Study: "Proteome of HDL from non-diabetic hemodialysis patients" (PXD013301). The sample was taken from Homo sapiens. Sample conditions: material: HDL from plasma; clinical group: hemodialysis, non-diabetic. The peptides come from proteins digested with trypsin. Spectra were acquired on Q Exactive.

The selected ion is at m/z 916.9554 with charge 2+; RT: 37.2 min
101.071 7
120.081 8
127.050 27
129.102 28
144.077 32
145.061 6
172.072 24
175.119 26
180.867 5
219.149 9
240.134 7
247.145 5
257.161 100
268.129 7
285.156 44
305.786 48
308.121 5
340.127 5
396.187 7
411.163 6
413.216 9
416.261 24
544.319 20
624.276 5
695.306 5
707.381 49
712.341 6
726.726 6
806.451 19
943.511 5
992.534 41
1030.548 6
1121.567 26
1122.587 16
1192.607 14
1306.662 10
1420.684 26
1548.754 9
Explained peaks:
175.12	y1+
416.26	y4+
544.32	y5+
707.38	y6+
806.45	y7+
992.53	y8+
1121.57	y9+
1192.61	y10+
1306.66	y11+
1420.68	y12+
1548.75	y13+
172.07	b1+
285.16	b2+
413.22	b3+
712.34	b6+
268.13	b2-NH3+
396.19	b3-NH3+
624.28	b5-NH3+
695.31	b6-NH3+
144.08	a1+
257.16	a2+
101.07	Imm-Q
Likeliest peptide: (+57.02)-NLQNNAEWVYQGAIR (moderate, 65%)